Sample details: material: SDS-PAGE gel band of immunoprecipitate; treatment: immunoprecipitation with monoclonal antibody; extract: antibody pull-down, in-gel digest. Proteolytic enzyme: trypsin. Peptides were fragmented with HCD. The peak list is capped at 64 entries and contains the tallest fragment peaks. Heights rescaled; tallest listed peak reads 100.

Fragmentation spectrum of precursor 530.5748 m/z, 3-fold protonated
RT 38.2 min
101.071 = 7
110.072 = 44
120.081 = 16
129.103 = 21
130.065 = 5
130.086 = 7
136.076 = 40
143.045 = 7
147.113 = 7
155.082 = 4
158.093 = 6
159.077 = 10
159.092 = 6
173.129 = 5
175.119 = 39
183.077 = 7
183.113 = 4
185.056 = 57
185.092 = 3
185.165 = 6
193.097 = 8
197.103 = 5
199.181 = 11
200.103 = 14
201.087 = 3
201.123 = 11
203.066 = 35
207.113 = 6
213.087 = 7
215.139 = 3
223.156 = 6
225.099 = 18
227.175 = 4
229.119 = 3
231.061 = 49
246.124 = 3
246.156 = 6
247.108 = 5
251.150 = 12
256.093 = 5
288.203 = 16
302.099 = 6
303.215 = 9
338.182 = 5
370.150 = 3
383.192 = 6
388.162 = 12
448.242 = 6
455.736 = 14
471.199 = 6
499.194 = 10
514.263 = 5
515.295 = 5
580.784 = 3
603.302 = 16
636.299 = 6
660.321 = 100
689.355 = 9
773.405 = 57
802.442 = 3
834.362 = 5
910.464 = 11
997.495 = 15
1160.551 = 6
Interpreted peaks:
y1 175.119
y2 246.156
y5 603.302
y6 660.321
y7 773.405
y8 910.464
y8^2+ 455.736
y9 997.495
y10 1160.551
y10^2+ 580.784
b2 231.061
b3 302.099
y1-NH3 158.093
y11-NH3^2+ 636.299
a2 203.066
internal SH-CO 197.103
internal AQ 200.103
internal HL-CO 223.156
internal SH 225.099
internal HL 251.150
internal SHL 338.182
internal YSH-H2O 370.150
internal YSH 388.162
imm. Q 101.071
imm. H 110.072
imm. Y 136.076
imm. W 159.092
Proposed sequence: DDAQYSHLGGNWAR - 0.99
Modifications: none | Formula: C68H96N22O23 | Calculated monoisotopic mass: 1588.7019 Da | Explained intensity: 64% | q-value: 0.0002 | Protein's organism: Homo sapiens | Residues the ladder does not order: G10-W12